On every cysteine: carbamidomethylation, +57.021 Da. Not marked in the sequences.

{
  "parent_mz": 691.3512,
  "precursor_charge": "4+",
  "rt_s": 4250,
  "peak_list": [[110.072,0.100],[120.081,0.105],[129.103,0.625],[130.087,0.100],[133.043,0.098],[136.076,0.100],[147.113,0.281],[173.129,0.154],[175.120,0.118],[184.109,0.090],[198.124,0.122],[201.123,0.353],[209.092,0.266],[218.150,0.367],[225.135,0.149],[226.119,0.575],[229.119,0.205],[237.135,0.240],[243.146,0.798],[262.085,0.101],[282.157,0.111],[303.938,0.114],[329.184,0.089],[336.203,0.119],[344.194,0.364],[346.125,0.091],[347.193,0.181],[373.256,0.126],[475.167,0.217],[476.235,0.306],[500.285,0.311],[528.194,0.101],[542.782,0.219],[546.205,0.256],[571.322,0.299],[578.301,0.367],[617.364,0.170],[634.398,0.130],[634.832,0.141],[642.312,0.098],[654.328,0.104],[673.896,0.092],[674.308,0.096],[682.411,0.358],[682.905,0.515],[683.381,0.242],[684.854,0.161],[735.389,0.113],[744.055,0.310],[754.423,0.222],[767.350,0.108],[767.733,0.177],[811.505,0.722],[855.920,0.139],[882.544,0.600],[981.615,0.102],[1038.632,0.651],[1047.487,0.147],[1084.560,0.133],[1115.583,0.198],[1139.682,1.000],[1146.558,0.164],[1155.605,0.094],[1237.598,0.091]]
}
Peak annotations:
* 110.072 = Imm-H
* 129.103 = y1-H2O
* 130.087 = y1-NH3
* 133.043 = Imm-C(cam)
* 147.113 = y1
* 173.129 = a2
* 201.123 = b2
* 744.055 = y20+++
* 767.733 = y21+++
* 1115.583 = y20++
Top hit: ISTCAPSTLHITQNAEQELHSPTVK (low)
Observed mass: 2761.376 Da

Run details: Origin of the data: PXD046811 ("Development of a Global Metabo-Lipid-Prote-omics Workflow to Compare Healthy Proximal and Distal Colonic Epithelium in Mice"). Sample from Mus musculus. Sample details: genotype: wild type; health: healthy. Digestion was done with trypsin. Note that the data were acquired on Q Exactive HF-X with HCD fragmentation.